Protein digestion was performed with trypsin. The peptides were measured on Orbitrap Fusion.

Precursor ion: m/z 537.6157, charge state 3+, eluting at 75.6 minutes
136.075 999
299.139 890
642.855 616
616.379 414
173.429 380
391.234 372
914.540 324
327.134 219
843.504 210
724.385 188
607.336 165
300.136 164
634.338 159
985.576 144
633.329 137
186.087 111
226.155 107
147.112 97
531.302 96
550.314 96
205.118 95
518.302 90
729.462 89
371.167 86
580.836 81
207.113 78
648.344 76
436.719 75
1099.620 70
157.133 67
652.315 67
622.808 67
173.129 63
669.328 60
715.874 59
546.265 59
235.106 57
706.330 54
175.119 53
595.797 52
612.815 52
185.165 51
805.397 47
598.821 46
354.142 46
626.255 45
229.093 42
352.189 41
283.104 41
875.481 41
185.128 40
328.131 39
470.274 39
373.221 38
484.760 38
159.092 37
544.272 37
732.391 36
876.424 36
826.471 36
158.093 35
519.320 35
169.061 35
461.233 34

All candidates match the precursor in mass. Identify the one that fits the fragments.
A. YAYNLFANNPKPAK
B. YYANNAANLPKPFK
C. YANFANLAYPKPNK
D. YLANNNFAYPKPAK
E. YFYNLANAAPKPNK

YYANNAANLPKPFK, listed as B. Matched ions (b and y): 6 for A, 14 for B, 3 for C, 2 for D and 2 for E.

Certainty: secure
Peak labels:
m/z 136.075: immonium Y
m/z 299.139: a2
m/z 642.855: y12 2+
m/z 616.379: y5
m/z 391.234: y3
m/z 914.540: y8
m/z 327.134: b2
m/z 843.504: y7
m/z 724.385: y13 2+
m/z 607.336: y11 2+
m/z 634.338: y12-NH3 2+
m/z 985.576: y9
m/z 186.087: int(AN)
m/z 226.155: int(PK)
m/z 147.112: y1
m/z 550.314: y10 2+
m/z 729.462: y6
m/z 371.167: int(ANNA)
m/z 207.113: int(YA-CO)
m/z 1099.620: y10
m/z 715.874: y13-NH3 2+
m/z 235.106: int(YA)
m/z 598.821: y11-NH3 2+
m/z 626.255: b5
m/z 229.093: int(NN)
m/z 470.274: int(PKPF)
m/z 373.221: y3-H2O
m/z 826.471: y7-NH3
m/z 158.093: int(AN-CO)